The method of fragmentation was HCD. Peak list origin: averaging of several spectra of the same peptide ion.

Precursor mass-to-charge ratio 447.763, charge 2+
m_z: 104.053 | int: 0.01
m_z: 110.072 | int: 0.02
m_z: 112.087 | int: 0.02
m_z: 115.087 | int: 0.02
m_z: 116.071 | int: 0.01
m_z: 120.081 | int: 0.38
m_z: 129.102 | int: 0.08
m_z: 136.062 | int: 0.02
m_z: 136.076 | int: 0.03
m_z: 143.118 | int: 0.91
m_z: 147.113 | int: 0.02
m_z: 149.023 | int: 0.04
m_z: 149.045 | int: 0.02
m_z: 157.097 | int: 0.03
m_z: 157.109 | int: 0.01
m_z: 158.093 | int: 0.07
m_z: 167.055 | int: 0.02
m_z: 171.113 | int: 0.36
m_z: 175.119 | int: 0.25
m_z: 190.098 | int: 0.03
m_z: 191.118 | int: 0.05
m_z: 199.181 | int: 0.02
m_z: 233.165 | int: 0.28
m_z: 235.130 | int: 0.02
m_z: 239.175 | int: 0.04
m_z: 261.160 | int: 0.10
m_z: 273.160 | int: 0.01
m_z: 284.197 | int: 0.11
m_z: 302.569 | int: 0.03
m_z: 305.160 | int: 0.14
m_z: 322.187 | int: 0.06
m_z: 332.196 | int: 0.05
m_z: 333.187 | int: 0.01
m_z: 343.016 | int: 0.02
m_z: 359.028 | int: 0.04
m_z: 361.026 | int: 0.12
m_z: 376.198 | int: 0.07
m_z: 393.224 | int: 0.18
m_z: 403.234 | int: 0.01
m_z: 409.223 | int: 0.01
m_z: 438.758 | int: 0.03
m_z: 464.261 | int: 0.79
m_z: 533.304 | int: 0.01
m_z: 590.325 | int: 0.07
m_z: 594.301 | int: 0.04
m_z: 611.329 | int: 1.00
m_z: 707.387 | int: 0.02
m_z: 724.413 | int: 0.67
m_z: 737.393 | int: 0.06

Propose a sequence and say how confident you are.
GILFAAFR (prob. 0.99)

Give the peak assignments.
175.119 y1, 322.187 y2, 393.224 y3, 464.261 y4, 611.329 y5, 724.413 y6, 171.113 b2, 284.197 b3, 157.109 y1-H2O, 158.093 y1-NH3, 305.160 y2-NH3, 376.198 y3-NH3, 594.301 y5-NH3, 707.387 y6-NH3, 143.118 a2, 438.758 p-H2O++, 233.165 internal-LF-CO, 261.160 internal-LF, 332.196 internal-LFA, 403.234 internal-LFAA, 112.087 R-NH3 immonium, 120.081 F immonium

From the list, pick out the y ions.
y1, y2, y3, y4, y5 and y6.